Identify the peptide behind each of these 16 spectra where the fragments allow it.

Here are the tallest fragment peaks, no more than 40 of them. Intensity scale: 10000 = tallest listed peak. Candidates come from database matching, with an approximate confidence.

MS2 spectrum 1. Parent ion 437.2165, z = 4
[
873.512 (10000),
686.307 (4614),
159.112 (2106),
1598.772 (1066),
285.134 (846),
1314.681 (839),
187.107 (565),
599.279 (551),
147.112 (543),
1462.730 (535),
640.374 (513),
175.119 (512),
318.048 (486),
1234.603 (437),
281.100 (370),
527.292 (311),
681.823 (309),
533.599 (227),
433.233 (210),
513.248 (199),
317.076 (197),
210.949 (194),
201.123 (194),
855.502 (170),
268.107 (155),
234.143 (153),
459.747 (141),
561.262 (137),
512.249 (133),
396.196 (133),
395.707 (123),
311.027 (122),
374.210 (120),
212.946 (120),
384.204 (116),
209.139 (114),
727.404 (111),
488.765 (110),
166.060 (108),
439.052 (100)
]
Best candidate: FHVEEEGKGK[+14.0157]DASGNK
ID confidence: 25%
Could also be: FHVEEEGKGKD[+14.0157]ASGNK, probability 5%
The site of the modification is ambiguous.
Assigned peaks, assuming the first:
[
873.512 (10000) <n/a>,
686.307 (4614) <n/a>,
159.112 (2106) <n/a>,
1598.772 (1066) <y15>,
285.134 (846) <b2>,
1314.681 (839) <n/a>,
187.107 (565) <n/a>,
599.279 (551) <n/a>,
147.112 (543) <y1>,
1462.730 (535) <n/a>,
640.374 (513) <n/a>,
175.119 (512) <n/a>,
318.048 (486) <n/a>,
1234.603 (437) <n/a>,
281.100 (370) <n/a>,
527.292 (311) <n/a>,
681.823 (309) <y13 2+>,
533.599 (227) <y15 3+>,
433.233 (210) <n/a>,
513.248 (199) <b4>,
317.076 (197) <n/a>,
210.949 (194) <n/a>,
201.123 (194) <n/a>,
855.502 (170) <n/a>,
268.107 (155) <n/a>,
234.143 (153) <n/a>,
459.747 (141) <y9 2+>,
561.262 (137) <n/a>,
512.249 (133) <n/a>,
396.196 (133) <n/a>,
395.707 (123) <y8 2+>,
311.027 (122) <n/a>,
374.210 (120) <n/a>,
212.946 (120) <n/a>,
384.204 (116) <b3>,
209.139 (114) <n/a>,
727.404 (111) <n/a>,
488.765 (110) <n/a>,
166.060 (108) <n/a>,
439.052 (100) <n/a>
]

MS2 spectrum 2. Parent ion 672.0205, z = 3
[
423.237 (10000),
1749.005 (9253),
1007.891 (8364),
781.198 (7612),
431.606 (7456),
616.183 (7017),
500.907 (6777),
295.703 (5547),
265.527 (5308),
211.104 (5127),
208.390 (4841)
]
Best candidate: unassigned

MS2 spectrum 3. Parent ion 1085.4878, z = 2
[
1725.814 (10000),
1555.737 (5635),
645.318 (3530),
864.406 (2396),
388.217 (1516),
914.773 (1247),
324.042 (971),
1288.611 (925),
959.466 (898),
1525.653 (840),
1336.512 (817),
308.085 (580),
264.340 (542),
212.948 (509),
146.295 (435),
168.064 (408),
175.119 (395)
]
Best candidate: GSDGQP[+15.9949]GPP[+15.9949]GPP[+15.9949]GTAGFP[+15.9949]GSP[+15.9949]GAK
ID confidence: 35%
Assigned peaks:
[
1725.814 (10000) <y19>,
1555.737 (5635) <y17>,
645.318 (3530) <y7>,
864.406 (2396) <n/a>,
388.217 (1516) <y4>,
914.773 (1247) <n/a>,
324.042 (971) <n/a>,
1288.611 (925) <y14>,
959.466 (898) <n/a>,
1525.653 (840) <b17>,
1336.512 (817) <n/a>,
308.085 (580) <n/a>,
264.340 (542) <n/a>,
212.948 (509) <n/a>,
146.295 (435) <n/a>,
168.064 (408) <n/a>,
175.119 (395) <n/a>
]

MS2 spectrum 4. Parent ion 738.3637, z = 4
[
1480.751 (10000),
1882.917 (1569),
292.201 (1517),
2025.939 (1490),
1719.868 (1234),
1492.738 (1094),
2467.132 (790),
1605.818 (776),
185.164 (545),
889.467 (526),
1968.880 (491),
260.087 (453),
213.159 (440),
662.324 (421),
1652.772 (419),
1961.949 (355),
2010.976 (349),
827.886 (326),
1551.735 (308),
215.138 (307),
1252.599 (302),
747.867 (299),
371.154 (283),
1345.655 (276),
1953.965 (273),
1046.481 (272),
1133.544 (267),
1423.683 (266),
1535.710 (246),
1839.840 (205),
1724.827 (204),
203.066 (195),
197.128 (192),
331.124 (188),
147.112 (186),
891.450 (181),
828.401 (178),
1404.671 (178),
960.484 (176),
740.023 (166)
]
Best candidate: VIISAPSADAPM[+15.9949]FVMGVN[+0.9840]HEKYDNSLK
ID confidence: 40%
Could also be: VIISAPSADAP[+15.9949]MFVMGVN[+0.9840]HEKYDNSLK, probability 25%; VIISAPSADAPM[+15.9949]FVMGVNHEKYDN[+0.9840]SLK, probability 5%; VIISAP[+15.9949]SADAPMFVMGVN[+0.9840]HEKYDNSLK, probability 5%
The site of the modification is ambiguous.
Assigned peaks, assuming the first:
[
1480.751 (10000) <n/a>,
1882.917 (1569) <n/a>,
292.201 (1517) <n/a>,
2025.939 (1490) <y17>,
1719.868 (1234) <n/a>,
1492.738 (1094) <n/a>,
2467.132 (790) <y22>,
1605.818 (776) <n/a>,
185.164 (545) <a2>,
889.467 (526) <n/a>,
1968.880 (491) <n/a>,
260.087 (453) <n/a>,
213.159 (440) <b2>,
662.324 (421) <n/a>,
1652.772 (419) <n/a>,
1961.949 (355) <n/a>,
2010.976 (349) <n/a>,
827.886 (326) <n/a>,
1551.735 (308) <n/a>,
215.138 (307) <n/a>,
1252.599 (302) <n/a>,
747.867 (299) <n/a>,
371.154 (283) <n/a>,
1345.655 (276) <n/a>,
1953.965 (273) <n/a>,
1046.481 (272) <n/a>,
1133.544 (267) <y9>,
1423.683 (266) <n/a>,
1535.710 (246) <y13>,
1839.840 (205) <n/a>,
1724.827 (204) <n/a>,
203.066 (195) <n/a>,
197.128 (192) <n/a>,
331.124 (188) <n/a>,
147.112 (186) <y1>,
891.450 (181) <n/a>,
828.401 (178) <n/a>,
1404.671 (178) <y12>,
960.484 (176) <n/a>,
740.023 (166) <n/a>
]

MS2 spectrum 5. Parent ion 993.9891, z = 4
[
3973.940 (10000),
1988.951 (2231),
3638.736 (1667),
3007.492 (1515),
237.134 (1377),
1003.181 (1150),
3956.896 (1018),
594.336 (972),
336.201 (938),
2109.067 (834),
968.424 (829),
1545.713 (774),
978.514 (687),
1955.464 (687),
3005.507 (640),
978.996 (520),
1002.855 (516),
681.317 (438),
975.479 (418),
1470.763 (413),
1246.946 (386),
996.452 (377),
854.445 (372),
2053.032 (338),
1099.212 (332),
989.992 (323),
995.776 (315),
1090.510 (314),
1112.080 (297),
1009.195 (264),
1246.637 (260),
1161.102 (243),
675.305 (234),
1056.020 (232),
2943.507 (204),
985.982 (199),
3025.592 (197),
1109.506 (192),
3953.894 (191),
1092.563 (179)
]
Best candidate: unknown

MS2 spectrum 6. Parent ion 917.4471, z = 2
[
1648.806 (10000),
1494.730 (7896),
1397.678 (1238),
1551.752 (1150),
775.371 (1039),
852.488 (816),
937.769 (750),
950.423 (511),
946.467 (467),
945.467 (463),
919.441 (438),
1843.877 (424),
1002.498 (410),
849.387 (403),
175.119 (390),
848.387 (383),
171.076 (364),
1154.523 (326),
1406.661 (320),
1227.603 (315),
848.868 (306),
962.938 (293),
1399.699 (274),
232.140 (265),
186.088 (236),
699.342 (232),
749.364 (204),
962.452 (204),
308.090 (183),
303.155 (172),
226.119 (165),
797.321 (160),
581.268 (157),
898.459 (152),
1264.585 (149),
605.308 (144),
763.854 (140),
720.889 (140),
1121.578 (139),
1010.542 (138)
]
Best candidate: GQPGPP[+15.9949]GPQGPPGIGYEGR
ID confidence: 75%
Assigned peaks:
[
1648.806 (10000) <y17>,
1494.730 (7896) <y15>,
1397.678 (1238) <y14>,
1551.752 (1150) <y16>,
775.371 (1039) <n/a>,
852.488 (816) <n/a>,
937.769 (750) <n/a>,
950.423 (511) <n/a>,
946.467 (467) <n/a>,
945.467 (463) <n/a>,
919.441 (438) <n/a>,
1843.877 (424) <n/a>,
1002.498 (410) <y10>,
849.387 (403) <n/a>,
175.119 (390) <y1>,
848.387 (383) <n/a>,
171.076 (364) <P[+15.9949]G internal>,
1154.523 (326) <n/a>,
1406.661 (320) <n/a>,
1227.603 (315) <y12>,
848.868 (306) <n/a>,
962.938 (293) <n/a>,
1399.699 (274) <n/a>,
232.140 (265) <y2>,
186.088 (236) <b2>,
699.342 (232) <y14 2+>,
749.364 (204) <n/a>,
962.452 (204) <n/a>,
308.090 (183) <n/a>,
303.155 (172) <n/a>,
226.119 (165) <QP internal>,
797.321 (160) <n/a>,
581.268 (157) <y5>,
898.459 (152) <n/a>,
1264.585 (149) <n/a>,
605.308 (144) <y12-H2O 2+>,
763.854 (140) <n/a>,
720.889 (140) <n/a>,
1121.578 (139) <n/a>,
1010.542 (138) <n/a>
]

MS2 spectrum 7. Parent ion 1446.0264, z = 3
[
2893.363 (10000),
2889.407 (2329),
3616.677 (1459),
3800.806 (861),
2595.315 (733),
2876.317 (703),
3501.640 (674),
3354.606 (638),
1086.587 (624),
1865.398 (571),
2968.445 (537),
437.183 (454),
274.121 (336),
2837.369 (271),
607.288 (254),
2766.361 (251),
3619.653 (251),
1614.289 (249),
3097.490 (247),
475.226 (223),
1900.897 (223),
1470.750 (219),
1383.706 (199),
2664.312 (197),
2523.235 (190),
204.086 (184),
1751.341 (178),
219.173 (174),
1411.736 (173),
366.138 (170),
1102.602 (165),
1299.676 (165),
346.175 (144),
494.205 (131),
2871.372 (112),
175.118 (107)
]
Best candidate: unknown

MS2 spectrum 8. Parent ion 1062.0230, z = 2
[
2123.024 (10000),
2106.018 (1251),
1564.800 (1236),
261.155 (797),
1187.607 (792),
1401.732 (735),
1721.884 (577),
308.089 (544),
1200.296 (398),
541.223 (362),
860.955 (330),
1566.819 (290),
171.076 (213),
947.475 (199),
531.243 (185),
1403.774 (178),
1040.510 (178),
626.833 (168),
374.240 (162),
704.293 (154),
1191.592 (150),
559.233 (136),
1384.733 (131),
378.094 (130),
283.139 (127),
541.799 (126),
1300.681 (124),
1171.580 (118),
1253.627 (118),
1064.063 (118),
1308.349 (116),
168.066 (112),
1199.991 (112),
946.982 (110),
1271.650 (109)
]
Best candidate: TEGDGVYTLNNEK[+14.0157]QWINK
ID confidence: 30%
Could also be: TEGDGVYTLNNE[+14.0157]KQWINK, probability 10%
The site of the modification is ambiguous.
Assigned peaks, assuming the first:
[
2123.024 (10000) <precursor>,
2106.018 (1251) <n/a>,
1564.800 (1236) <y12>,
261.155 (797) <y2>,
1187.607 (792) <y9>,
1401.732 (735) <y11>,
1721.884 (577) <n/a>,
308.089 (544) <n/a>,
1200.296 (398) <n/a>,
541.223 (362) <b6-H2O>,
860.955 (330) <y14 2+>,
1566.819 (290) <n/a>,
171.076 (213) <n/a>,
947.475 (199) <n/a>,
531.243 (185) <n/a>,
1403.774 (178) <n/a>,
1040.510 (178) <n/a>,
626.833 (168) <n/a>,
374.240 (162) <y3>,
704.293 (154) <b7-H2O>,
1191.592 (150) <n/a>,
559.233 (136) <b6>,
1384.733 (131) <y11-NH3>,
378.094 (130) <n/a>,
283.139 (127) <n/a>,
541.799 (126) <n/a>,
1300.681 (124) <y10>,
1171.580 (118) <n/a>,
1253.627 (118) <n/a>,
1064.063 (118) <n/a>,
1308.349 (116) <n/a>,
168.066 (112) <n/a>,
1199.991 (112) <n/a>,
946.982 (110) <y16 2+>,
1271.650 (109) <n/a>
]

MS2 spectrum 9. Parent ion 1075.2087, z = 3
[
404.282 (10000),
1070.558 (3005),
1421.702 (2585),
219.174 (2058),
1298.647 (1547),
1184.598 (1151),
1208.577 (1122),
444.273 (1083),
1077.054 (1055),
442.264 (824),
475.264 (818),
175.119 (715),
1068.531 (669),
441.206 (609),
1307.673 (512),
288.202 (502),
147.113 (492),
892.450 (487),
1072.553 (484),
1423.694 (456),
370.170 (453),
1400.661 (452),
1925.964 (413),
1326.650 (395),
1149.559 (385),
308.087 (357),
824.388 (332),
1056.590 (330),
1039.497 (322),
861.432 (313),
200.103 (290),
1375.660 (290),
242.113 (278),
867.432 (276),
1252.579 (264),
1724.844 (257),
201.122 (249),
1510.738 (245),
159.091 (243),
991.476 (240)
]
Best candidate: AQQAADK[+57.0215]YLYVDKNFINNPLAQADWAAK
ID confidence: 20%
Could also be: [+57.0215]-AQQAADKYLYVDKNFINNPLAQADWAAK, probability 5%
The site of the modification is ambiguous.
Assigned peaks, assuming the first:
[
404.282 (10000) <n/a>,
1070.558 (3005) <y10>,
1421.702 (2585) <n/a>,
219.174 (2058) <n/a>,
1298.647 (1547) <y12>,
1184.598 (1151) <y11>,
1208.577 (1122) <n/a>,
444.273 (1083) <n/a>,
1077.054 (1055) <n/a>,
442.264 (824) <n/a>,
475.264 (818) <y4>,
175.119 (715) <n/a>,
1068.531 (669) <b18-H2O 2+>,
441.206 (609) <n/a>,
1307.673 (512) <n/a>,
288.202 (502) <n/a>,
147.113 (492) <y1>,
892.450 (487) <y16-NH3 2+>,
1072.553 (484) <n/a>,
1423.694 (456) <b12>,
370.170 (453) <n/a>,
1400.661 (452) <n/a>,
1925.964 (413) <b16>,
1326.650 (395) <n/a>,
1149.559 (385) <n/a>,
308.087 (357) <n/a>,
824.388 (332) <n/a>,
1056.590 (330) <n/a>,
1039.497 (322) <n/a>,
861.432 (313) <n/a>,
200.103 (290) <b2>,
1375.660 (290) <n/a>,
242.113 (278) <n/a>,
867.432 (276) <n/a>,
1252.579 (264) <n/a>,
1724.844 (257) <n/a>,
201.122 (249) <y2-NH3>,
1510.738 (245) <n/a>,
159.091 (243) <immonium W>,
991.476 (240) <n/a>
]

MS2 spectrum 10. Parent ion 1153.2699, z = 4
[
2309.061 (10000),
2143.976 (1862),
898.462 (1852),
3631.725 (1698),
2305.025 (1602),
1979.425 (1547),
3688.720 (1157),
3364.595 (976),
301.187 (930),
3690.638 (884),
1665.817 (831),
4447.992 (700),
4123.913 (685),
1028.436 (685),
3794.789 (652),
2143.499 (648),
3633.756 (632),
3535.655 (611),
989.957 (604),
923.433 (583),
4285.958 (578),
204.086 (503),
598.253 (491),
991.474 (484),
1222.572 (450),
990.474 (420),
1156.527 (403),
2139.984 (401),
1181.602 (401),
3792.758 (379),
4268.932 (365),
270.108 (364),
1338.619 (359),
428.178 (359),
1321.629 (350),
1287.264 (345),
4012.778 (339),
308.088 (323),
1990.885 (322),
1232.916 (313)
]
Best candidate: ALMHFGEHDSKMQPDEFFGIFDTFLQAFSEARQDLEAM[+15.9949]R at M+2
ID confidence: 15%
Could also be: ALMHFGEHDSKMQ[+0.9840]PDEFFGIFDTFLQAFSEARQDLEAM[+15.9949]R at M+1, probability 10%; ALMHFGEHDSKMQPDEFFGIFDTFLQ[+0.9840]AFSEARQDLEAM[+15.9949]R at M+1, probability 5%
Deamidation and a 13C precursor both add about 1 Da.
Assigned peaks, assuming the first:
[
2309.061 (10000) <n/a>,
2143.976 (1862) <y18>,
898.462 (1852) <n/a>,
3631.725 (1698) <n/a>,
2305.025 (1602) <n/a>,
1979.425 (1547) <n/a>,
3688.720 (1157) <n/a>,
3364.595 (976) <n/a>,
301.187 (930) <n/a>,
3690.638 (884) <n/a>,
1665.817 (831) <n/a>,
4447.992 (700) <n/a>,
4123.913 (685) <n/a>,
1028.436 (685) <n/a>,
3794.789 (652) <n/a>,
2143.499 (648) <n/a>,
3633.756 (632) <n/a>,
3535.655 (611) <n/a>,
989.957 (604) <n/a>,
923.433 (583) <b8>,
4285.958 (578) <n/a>,
204.086 (503) <n/a>,
598.253 (491) <n/a>,
991.474 (484) <n/a>,
1222.572 (450) <y21-NH3 2+>,
990.474 (420) <n/a>,
1156.527 (403) <n/a>,
2139.984 (401) <n/a>,
1181.602 (401) <n/a>,
3792.758 (379) <n/a>,
4268.932 (365) <b37-H2O>,
270.108 (364) <n/a>,
1338.619 (359) <n/a>,
428.178 (359) <n/a>,
1321.629 (350) <y11>,
1287.264 (345) <n/a>,
4012.778 (339) <n/a>,
308.088 (323) <n/a>,
1990.885 (322) <n/a>,
1232.916 (313) <n/a>
]

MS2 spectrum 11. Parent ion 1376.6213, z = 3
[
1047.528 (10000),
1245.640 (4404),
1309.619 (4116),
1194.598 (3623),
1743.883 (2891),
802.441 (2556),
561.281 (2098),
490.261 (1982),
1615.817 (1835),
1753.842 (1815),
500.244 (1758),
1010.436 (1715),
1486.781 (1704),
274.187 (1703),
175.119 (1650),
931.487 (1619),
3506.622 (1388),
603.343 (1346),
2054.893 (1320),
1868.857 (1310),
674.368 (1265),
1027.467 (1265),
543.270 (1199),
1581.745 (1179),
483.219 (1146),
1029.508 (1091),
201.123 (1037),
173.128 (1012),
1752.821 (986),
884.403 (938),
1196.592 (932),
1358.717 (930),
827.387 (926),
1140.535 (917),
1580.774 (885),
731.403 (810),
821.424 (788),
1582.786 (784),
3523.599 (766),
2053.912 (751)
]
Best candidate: none found

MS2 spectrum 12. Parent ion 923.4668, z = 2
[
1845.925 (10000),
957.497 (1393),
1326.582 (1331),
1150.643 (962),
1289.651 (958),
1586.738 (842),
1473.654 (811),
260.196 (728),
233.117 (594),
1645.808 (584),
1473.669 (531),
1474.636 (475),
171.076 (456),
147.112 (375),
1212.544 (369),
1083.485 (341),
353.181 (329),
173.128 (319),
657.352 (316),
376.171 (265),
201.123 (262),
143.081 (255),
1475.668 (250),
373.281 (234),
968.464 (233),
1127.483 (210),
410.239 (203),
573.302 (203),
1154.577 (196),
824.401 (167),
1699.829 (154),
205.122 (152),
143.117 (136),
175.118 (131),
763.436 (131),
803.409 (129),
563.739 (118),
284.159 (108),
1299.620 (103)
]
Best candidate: SIYGEK[+14.0157]FEDENFILK
ID confidence: 65%
Could also be: SIYGE[+14.0157]KFEDENFILK, probability 20%
The site of the modification is ambiguous.
Assigned peaks, assuming the first:
[
1845.925 (10000) <precursor>,
957.497 (1393) <n/a>,
1326.582 (1331) <b11>,
1150.643 (962) <n/a>,
1289.651 (958) <n/a>,
1586.738 (842) <b13>,
1473.654 (811) <b12>,
260.196 (728) <y2>,
233.117 (594) <n/a>,
1645.808 (584) <y13>,
1473.669 (531) <n/a>,
1474.636 (475) <n/a>,
171.076 (456) <n/a>,
147.112 (375) <y1>,
1212.544 (369) <b10>,
1083.485 (341) <n/a>,
353.181 (329) <n/a>,
173.128 (319) <a2>,
657.352 (316) <n/a>,
376.171 (265) <n/a>,
201.123 (262) <b2>,
143.081 (255) <n/a>,
1475.668 (250) <n/a>,
373.281 (234) <y3>,
968.464 (233) <b8>,
1127.483 (210) <n/a>,
410.239 (203) <n/a>,
573.302 (203) <n/a>,
1154.577 (196) <y9>,
824.401 (167) <n/a>,
1699.829 (154) <b14>,
205.122 (152) <n/a>,
143.117 (136) <n/a>,
175.118 (131) <n/a>,
763.436 (131) <y6>,
803.409 (129) <n/a>,
563.739 (118) <n/a>,
284.159 (108) <n/a>,
1299.620 (103) <n/a>
]

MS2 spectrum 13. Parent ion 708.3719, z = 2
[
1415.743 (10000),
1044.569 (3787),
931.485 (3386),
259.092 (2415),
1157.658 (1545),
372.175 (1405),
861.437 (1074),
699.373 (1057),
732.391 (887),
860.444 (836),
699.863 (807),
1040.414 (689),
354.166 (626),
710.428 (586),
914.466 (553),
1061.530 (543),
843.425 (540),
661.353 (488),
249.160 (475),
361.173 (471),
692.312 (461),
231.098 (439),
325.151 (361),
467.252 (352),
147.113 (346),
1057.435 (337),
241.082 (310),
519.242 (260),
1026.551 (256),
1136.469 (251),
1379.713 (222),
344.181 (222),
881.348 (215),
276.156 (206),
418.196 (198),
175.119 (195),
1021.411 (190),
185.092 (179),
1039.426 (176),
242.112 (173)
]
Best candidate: EEILAQAK[+14.0157]ENEK
ID confidence: 90%
Assigned peaks:
[
1415.743 (10000) <precursor>,
1044.569 (3787) <y9>,
931.485 (3386) <y8>,
259.092 (2415) <b2>,
1157.658 (1545) <y10>,
372.175 (1405) <b3>,
861.437 (1074) <n/a>,
699.373 (1057) <precursor-H2O 2+>,
732.391 (887) <y6>,
860.444 (836) <y7>,
699.863 (807) <precursor-NH3 2+>,
1040.414 (689) <n/a>,
354.166 (626) <b3-H2O>,
710.428 (586) <n/a>,
914.466 (553) <y8-NH3>,
1061.530 (543) <n/a>,
843.425 (540) <y7-NH3>,
661.353 (488) <y5>,
249.160 (475) <n/a>,
361.173 (471) <n/a>,
692.312 (461) <n/a>,
231.098 (439) <a2>,
325.151 (361) <n/a>,
467.252 (352) <b4-H2O>,
147.113 (346) <y1>,
1057.435 (337) <n/a>,
241.082 (310) <b2-H2O>,
519.242 (260) <y4>,
1026.551 (256) <b9>,
1136.469 (251) <n/a>,
1379.713 (222) <n/a>,
344.181 (222) <a3>,
881.348 (215) <n/a>,
276.156 (206) <y2>,
418.196 (198) <n/a>,
175.119 (195) <n/a>,
1021.411 (190) <n/a>,
185.092 (179) <n/a>,
1039.426 (176) <n/a>,
242.112 (173) <n/a>
]

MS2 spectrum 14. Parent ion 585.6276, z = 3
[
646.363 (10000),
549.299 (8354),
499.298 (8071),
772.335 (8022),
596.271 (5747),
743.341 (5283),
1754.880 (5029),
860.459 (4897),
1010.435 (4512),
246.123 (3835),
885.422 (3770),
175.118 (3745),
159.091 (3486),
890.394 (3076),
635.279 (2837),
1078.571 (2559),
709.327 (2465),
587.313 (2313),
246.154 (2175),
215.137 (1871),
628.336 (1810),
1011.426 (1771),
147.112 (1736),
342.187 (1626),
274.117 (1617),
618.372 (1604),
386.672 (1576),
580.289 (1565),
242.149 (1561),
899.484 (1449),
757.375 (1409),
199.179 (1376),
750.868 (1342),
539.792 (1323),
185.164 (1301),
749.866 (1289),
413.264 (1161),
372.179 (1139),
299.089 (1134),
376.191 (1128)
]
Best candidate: RTIQFVDWC[+57.0215]PTGFK
ID confidence: 85%
Assigned peaks:
[
646.363 (10000) <b5>,
549.299 (8354) <y5>,
499.298 (8071) <b4>,
772.335 (8022) <n/a>,
596.271 (5747) <n/a>,
743.341 (5283) <n/a>,
1754.880 (5029) <n/a>,
860.459 (4897) <b7>,
1010.435 (4512) <y8>,
246.123 (3835) <n/a>,
885.422 (3770) <n/a>,
175.118 (3745) <n/a>,
159.091 (3486) <immonium W>,
890.394 (3076) <n/a>,
635.279 (2837) <n/a>,
1078.571 (2559) <n/a>,
709.327 (2465) <y6>,
587.313 (2313) <n/a>,
246.154 (2175) <n/a>,
215.137 (1871) <n/a>,
628.336 (1810) <n/a>,
1011.426 (1771) <n/a>,
147.112 (1736) <y1>,
342.187 (1626) <n/a>,
274.117 (1617) <n/a>,
618.372 (1604) <a5>,
386.672 (1576) <n/a>,
580.289 (1565) <n/a>,
242.149 (1561) <n/a>,
899.484 (1449) <n/a>,
757.375 (1409) <n/a>,
199.179 (1376) <n/a>,
750.868 (1342) <n/a>,
539.792 (1323) <n/a>,
185.164 (1301) <n/a>,
749.866 (1289) <n/a>,
413.264 (1161) <n/a>,
372.179 (1139) <n/a>,
299.089 (1134) <n/a>,
376.191 (1128) <n/a>
]

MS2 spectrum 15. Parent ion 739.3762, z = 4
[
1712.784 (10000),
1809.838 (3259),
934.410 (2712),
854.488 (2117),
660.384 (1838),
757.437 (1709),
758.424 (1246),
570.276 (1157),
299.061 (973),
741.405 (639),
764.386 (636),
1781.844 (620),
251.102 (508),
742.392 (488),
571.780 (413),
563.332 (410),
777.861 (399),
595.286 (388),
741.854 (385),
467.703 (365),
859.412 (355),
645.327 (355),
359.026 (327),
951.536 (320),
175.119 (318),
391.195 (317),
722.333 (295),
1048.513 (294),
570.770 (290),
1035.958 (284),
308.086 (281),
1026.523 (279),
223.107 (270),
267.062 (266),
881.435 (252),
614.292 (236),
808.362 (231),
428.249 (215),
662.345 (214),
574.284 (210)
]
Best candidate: SAGAENPRPFS[+79.9663]PPRAPPPPPPPPPPPPR
ID confidence: 70%
Could also be: S[+79.9663]AGAENPRPFSPPRAPPPPPPPPPPPPR, probability 15%
The site of the modification is ambiguous.
Assigned peaks, assuming the first:
[
1712.784 (10000) <b16>,
1809.838 (3259) <b17>,
934.410 (2712) <n/a>,
854.488 (2117) <y8>,
660.384 (1838) <y6>,
757.437 (1709) <y7>,
758.424 (1246) <n/a>,
570.276 (1157) <n/a>,
299.061 (973) <n/a>,
741.405 (639) <n/a>,
764.386 (636) <n/a>,
1781.844 (620) <a17>,
251.102 (508) <n/a>,
742.392 (488) <n/a>,
571.780 (413) <n/a>,
563.332 (410) <y5>,
777.861 (399) <n/a>,
595.286 (388) <n/a>,
741.854 (385) <n/a>,
467.703 (365) <n/a>,
859.412 (355) <n/a>,
645.327 (355) <n/a>,
359.026 (327) <n/a>,
951.536 (320) <y9>,
175.119 (318) <y1>,
391.195 (317) <n/a>,
722.333 (295) <n/a>,
1048.513 (294) <n/a>,
570.770 (290) <n/a>,
1035.958 (284) <n/a>,
308.086 (281) <n/a>,
1026.523 (279) <n/a>,
223.107 (270) <n/a>,
267.062 (266) <n/a>,
881.435 (252) <n/a>,
614.292 (236) <n/a>,
808.362 (231) <b15 2+>,
428.249 (215) <n/a>,
662.345 (214) <n/a>,
574.284 (210) <n/a>
]

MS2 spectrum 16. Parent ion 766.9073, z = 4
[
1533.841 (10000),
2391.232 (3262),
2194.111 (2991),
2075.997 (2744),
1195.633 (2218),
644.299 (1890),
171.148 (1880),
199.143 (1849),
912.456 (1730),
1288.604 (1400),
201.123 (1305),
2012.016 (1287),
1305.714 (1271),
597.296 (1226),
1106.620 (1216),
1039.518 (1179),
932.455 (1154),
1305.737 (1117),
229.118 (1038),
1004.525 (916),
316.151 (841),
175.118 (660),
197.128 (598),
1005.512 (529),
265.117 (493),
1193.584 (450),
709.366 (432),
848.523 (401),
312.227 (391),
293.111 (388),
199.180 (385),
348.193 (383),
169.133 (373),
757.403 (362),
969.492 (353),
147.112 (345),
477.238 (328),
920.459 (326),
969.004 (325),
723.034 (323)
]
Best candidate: VVLAYEPVWAIGTGK[+14.0157]TATPQQAQEVHEK
ID confidence: 35%
Assigned peaks:
[
1533.841 (10000) <n/a>,
2391.232 (3262) <n/a>,
2194.111 (2991) <y20>,
2075.997 (2744) <n/a>,
1195.633 (2218) <y22 2+>,
644.299 (1890) <n/a>,
171.148 (1880) <a2>,
199.143 (1849) <b2>,
912.456 (1730) <y17 2+>,
1288.604 (1400) <n/a>,
201.123 (1305) <n/a>,
2012.016 (1287) <n/a>,
1305.714 (1271) <n/a>,
597.296 (1226) <y10 2+>,
1106.620 (1216) <n/a>,
1039.518 (1179) <n/a>,
932.455 (1154) <n/a>,
1305.737 (1117) <n/a>,
229.118 (1038) <n/a>,
1004.525 (916) <y19 2+>,
316.151 (841) <n/a>,
175.118 (660) <n/a>,
197.128 (598) <n/a>,
1005.512 (529) <n/a>,
265.117 (493) <n/a>,
1193.584 (450) <y10>,
709.366 (432) <n/a>,
848.523 (401) <n/a>,
312.227 (391) <b3>,
293.111 (388) <n/a>,
199.180 (385) <n/a>,
348.193 (383) <LAY internal>,
169.133 (373) <n/a>,
757.403 (362) <n/a>,
969.492 (353) <n/a>,
147.112 (345) <y1>,
477.238 (328) <n/a>,
920.459 (326) <n/a>,
969.004 (325) <y18 2+>,
723.034 (323) <n/a>
]

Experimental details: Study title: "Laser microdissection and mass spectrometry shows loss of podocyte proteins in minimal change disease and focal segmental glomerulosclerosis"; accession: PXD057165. Material from Homo sapiens was analysed. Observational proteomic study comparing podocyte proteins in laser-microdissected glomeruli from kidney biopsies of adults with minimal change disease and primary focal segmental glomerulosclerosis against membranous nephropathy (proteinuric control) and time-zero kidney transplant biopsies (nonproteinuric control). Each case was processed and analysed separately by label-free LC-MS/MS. Proteolytic enzyme: trypsin. Mass spectrometer used: Q Exactive.